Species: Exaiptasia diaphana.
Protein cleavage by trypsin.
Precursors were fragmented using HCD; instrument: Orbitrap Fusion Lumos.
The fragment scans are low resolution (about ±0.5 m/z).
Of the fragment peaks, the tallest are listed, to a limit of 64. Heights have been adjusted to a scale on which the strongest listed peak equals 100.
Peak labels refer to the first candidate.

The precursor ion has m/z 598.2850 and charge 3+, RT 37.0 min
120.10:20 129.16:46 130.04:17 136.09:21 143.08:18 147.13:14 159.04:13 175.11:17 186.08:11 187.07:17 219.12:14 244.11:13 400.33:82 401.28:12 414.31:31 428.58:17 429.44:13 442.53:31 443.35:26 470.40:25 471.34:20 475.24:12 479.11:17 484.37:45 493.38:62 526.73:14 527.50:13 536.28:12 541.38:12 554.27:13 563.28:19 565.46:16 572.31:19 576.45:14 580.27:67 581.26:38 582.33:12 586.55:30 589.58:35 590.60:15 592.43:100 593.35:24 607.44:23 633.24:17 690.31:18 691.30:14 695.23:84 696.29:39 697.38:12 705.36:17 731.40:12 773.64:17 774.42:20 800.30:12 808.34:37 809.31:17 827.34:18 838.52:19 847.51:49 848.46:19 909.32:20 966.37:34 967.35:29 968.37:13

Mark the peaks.
120.10 (imm F), 175.11 (y1), 219.12 (a2), 414.31 (b7++), 442.53 (b8++), 493.38 (b9++), 580.27 (y5), 592.43 (prec-H2O+++), 607.44 (b11++), 633.24 (b5), 690.31 (b6), 695.23 (y6), 696.29 (y6 isotope), 808.34 (y7), 827.34 (b7), 847.51 (y15++), 909.32 (y8), 966.37 (y9)

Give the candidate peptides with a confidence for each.
VFDRDGHGTIDSGNFR [0.99]

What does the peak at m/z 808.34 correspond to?
The identity of the m/z 808.34 peak is y7: the last 7 residues (IDSGNFR), charge 1+.